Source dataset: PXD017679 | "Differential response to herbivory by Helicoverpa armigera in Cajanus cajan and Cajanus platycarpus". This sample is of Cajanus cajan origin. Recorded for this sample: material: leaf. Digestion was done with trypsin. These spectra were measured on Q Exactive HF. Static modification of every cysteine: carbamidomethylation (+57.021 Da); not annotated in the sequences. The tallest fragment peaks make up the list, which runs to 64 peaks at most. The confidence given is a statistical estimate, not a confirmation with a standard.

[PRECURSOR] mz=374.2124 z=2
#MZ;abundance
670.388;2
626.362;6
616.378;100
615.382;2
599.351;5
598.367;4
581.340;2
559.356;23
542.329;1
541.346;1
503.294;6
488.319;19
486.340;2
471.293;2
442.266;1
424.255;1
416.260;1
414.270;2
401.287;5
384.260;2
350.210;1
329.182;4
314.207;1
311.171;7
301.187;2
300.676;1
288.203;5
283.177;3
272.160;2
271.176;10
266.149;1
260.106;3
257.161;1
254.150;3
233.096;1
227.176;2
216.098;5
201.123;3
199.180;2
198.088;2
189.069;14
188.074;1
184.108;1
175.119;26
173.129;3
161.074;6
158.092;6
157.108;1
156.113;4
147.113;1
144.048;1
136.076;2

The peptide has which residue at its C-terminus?
Arginine, R.

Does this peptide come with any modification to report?
None.

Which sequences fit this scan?
  MGASLLR	0.99

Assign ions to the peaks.
y6 at 616.378, y1 at 175.119, y5 at 559.356, y4 at 488.319, b2 at 189.069, y2-NH3 at 271.176, y1-NH3 at 158.092, a2 at 161.074, y3 at 401.287, y2 at 288.203, GAS internal at 216.098, y6-NH3 at 599.351, y6-H2O at 598.367, GASL internal at 329.182, SL-CO internal at 173.129, ASL-H2O internal at 254.150, SL internal at 201.123, b3 at 260.106, y3-NH3 at 384.260, LL-CO internal at 199.180, GAS-H2O internal at 198.088, y4-NH3 at 471.293, LL internal at 227.176, ASL internal at 272.160, y1-H2O at 157.108, y5-H2O at 541.346, SLL internal at 314.207, y5-NH3 at 542.329